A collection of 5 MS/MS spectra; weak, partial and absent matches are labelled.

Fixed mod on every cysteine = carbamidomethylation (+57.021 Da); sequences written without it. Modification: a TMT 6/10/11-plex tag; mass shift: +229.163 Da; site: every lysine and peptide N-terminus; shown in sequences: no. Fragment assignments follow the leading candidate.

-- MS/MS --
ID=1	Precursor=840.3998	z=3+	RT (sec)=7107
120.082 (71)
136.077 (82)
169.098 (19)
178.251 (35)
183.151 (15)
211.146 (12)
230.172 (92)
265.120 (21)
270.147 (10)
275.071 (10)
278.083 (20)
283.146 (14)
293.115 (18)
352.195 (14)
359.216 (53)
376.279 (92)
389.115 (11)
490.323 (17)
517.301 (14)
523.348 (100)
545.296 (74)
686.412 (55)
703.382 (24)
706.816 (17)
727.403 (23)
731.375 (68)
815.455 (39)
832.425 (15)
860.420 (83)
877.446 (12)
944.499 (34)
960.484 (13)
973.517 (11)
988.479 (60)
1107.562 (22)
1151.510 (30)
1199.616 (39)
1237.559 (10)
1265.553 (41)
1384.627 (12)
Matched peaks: 376.279: y(1)+; 523.348: y(2)+; 686.412: y(3)+; 815.455: y(4)+; 944.499: y(5)+; 1107.562: y(6)+; 359.216: b(1)+; 545.296: b(2)+; 731.375: b(3)+; 860.420: b(4)+; 988.479: b(5)+; 1151.510: b(6)+; 1265.553: b(7)+; 517.301: a(2)+; 703.382: a(3)+; 832.425: a(4)+; 960.484: a(5)+; 1237.559: a(7)+; 265.120: internal YE-CO; 278.083: internal M(diox)N; 293.115: internal YE; 120.082: immonium F; 136.077: immonium Y; 230.172: tag ion
Proposed sequence: EWWEQM(diox)NFYEEYFK (probable)
Formula: C114[13C]8H161N21[15N]2O33S
Theoretical neutral mass: 2518.1557 Da
Mass error: +8.7 ppm
Backbone bonds with an ion: 13 of 13
Taxon: Desulfitobacterium hafniense
Residues whose order the peaks leave open: none

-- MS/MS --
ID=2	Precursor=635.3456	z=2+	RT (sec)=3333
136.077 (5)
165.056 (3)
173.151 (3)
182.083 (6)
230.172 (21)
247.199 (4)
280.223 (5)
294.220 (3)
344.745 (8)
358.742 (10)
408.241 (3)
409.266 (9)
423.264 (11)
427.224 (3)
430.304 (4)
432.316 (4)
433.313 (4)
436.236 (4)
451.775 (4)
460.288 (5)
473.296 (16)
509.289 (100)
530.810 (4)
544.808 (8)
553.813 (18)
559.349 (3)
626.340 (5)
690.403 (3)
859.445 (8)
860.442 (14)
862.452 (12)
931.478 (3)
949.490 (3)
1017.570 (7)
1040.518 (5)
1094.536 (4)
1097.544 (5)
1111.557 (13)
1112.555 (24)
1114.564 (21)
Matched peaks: 182.083: y(1)+; 451.775: b(4)++; 1017.570: b(5)+; 509.289: b(5)++; 544.808: b(6)++; 626.340: precursor-H2O++; 136.077: immonium Y; 230.172: tag ion
Proposed sequence: KEEGDAY (likely)

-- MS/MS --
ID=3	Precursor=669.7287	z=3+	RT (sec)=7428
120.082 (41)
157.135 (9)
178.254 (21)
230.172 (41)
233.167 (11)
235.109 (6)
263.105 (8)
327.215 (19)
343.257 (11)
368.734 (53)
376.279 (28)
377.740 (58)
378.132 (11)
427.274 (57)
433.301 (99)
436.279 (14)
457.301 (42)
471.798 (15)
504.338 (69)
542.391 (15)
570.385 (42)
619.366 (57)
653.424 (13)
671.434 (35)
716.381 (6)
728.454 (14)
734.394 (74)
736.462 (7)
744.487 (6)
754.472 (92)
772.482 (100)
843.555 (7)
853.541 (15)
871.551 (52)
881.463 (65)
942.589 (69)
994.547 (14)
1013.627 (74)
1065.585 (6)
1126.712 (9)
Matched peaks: 376.279: y(1)+; 433.301: y(2)+; 504.338: y(3)+; 619.366: y(4)+; 734.394: y(5)+; 881.463: y(6)+; 994.547: y(7)+; 1065.585: y(8)+; 343.257: b(1)+; 457.301: b(2)+; 570.385: b(3)+; 671.434: b(4)+; 772.482: b(5)+; 871.551: b(6)+; 942.589: b(7)+; 1013.627: b(8)+; 1126.712: b(9)+; 716.381: y(5)-H2O+; 653.424: b(4)-H2O+; 754.472: b(5)-H2O+; 853.541: b(6)-H2O+; 542.391: a(3)+; 744.487: a(5)+; 843.555: a(6)+; 235.109: internal FD-CO; 263.105: internal FD; 378.132: internal FDD; 120.082: immonium F; 230.172: tag ion
Proposed sequence: LNITTVAALFDDAGK (confident)
Formula: C85[13C]8H153N19[15N]2O27
Theoretical neutral mass: 2006.1454 Da
Mass error: +9.4 ppm
Backbone bonds with an ion: 14 of 14
Taxon: Desulfitobacterium hafniense
Residues whose order the peaks leave open: none

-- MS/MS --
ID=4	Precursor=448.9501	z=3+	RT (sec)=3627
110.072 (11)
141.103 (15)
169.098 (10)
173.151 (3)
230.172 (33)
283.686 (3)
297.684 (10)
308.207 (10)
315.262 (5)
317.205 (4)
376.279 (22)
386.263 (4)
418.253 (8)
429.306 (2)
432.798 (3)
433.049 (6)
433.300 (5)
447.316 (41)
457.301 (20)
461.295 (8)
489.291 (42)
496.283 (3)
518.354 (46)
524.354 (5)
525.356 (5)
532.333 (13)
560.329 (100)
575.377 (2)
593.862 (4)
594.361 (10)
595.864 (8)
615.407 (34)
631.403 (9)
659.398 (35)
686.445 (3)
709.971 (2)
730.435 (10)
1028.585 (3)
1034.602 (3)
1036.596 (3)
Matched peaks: 376.279: y(1)+; 447.316: y(2)+; 518.354: y(3)+; 615.407: y(4)+; 308.207: y(4)++; 686.445: y(5)+; 317.205: b(1)+; 418.253: b(2)+; 489.291: b(3)+; 560.329: b(4)+; 659.398: b(5)+; 730.435: b(6)+; 429.306: y(2)-H2O+; 461.295: a(3)+; 532.333: a(4)+; 631.403: a(5)+; 141.103: internal AP-CO; 169.098: internal AP; 230.172: tag ion
Proposed sequence: STAAVAPAAK (confident)
Formula: C54[13C]8H107N13[15N]2O17
Theoretical neutral mass: 1343.8178 Da
Mass error: +7.9 ppm
Backbone bonds with an ion: 9 of 9
Taxon: Desulfitobacterium hafniense
Residues whose order the peaks leave open: none

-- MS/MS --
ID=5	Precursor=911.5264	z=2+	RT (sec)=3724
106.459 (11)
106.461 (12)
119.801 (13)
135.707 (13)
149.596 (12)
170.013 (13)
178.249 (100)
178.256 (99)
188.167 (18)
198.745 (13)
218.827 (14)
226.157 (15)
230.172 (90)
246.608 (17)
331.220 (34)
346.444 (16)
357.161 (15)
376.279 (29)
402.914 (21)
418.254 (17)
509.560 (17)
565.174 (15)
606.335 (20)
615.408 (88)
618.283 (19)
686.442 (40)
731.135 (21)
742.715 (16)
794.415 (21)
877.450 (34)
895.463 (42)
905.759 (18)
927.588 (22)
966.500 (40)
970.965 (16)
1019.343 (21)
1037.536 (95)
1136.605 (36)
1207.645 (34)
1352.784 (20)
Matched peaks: 376.279: y(1)+; 615.408: y(4)+; 686.442: y(5)+; 927.588: y(8)+; 331.220: b(1)+; 418.254: b(2)+; 606.335: b(4)+; 794.415: b(6)+; 895.463: b(7)+; 966.500: b(8)+; 1037.536: b(9)+; 1136.605: b(10)+; 1207.645: b(11)+; 877.450: b(7)-H2O+; 230.172: tag ion
Proposed sequence: TSTSTSTAAVAPAAK (confident)
Formula: C72[13C]8H138N18[15N]2O27
Theoretical neutral mass: 1821.0249 Da
Mass error: +7.3 ppm
Backbone bonds with an ion: 10 of 14
Taxon: Desulfitobacterium hafniense
Residues whose order the peaks leave open: T3-S4, T5-S6, P12-A14

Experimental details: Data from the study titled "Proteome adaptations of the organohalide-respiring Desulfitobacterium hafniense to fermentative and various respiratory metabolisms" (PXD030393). The specimen is from Desulfitobacterium hafniense DCB-2. Digestion: trypsin. These are HCD spectra acquired on Orbitrap Fusion Lumos.